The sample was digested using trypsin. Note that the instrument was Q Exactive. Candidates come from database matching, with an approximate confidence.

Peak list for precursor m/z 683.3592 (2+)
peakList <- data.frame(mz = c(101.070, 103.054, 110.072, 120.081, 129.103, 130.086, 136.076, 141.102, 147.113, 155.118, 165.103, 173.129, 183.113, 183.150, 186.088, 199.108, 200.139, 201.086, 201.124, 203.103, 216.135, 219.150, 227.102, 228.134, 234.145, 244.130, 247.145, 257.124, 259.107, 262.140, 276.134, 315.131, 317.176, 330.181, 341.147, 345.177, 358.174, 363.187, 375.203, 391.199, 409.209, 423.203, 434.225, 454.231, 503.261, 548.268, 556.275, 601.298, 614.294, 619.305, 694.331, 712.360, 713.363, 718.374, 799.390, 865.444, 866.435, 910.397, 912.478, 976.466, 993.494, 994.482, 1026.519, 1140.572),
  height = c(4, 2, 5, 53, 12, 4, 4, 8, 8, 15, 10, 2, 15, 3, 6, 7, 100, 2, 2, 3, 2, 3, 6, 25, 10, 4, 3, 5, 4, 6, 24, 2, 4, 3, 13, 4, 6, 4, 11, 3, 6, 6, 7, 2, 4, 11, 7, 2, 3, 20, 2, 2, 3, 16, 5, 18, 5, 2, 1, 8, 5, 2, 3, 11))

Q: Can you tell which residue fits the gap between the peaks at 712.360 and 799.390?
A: A residue mass of 87.032, that of serine (S), matches the observed gap of 87.030.

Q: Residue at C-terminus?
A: Lysine, K.

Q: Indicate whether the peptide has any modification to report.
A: No, nothing to report.

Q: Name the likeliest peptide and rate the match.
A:
* LPENLSGVFFDK - 0.99

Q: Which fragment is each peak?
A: 120.08 Imm-F; 129.10 y1-H2O+; 147.11 y1+; 556.28 y4+; 409.21 y3+; 262.14 y2+; 799.39 y7+; 130.09 y1-NH3+; 244.13 y2-H2O+; 1026.52 y9+; 183.15 a2+; 391.20 y3-H2O+; 454.23 b4+; 712.36 y6+; 694.33 b7-NH3+; 912.48 y8+
Probable second peptide in the scan: NIFQFVANAESK/2 at m/z 684.35, with 228.13 b2+; 234.15 y2+; 363.19 y3+; 375.20 b3+; 434.23 y4+; 503.26 b4+; 548.27 y5+; 619.31 y6+; 718.37 y7+; 865.44 y8+; 993.49 y9+; 1140.57 y10+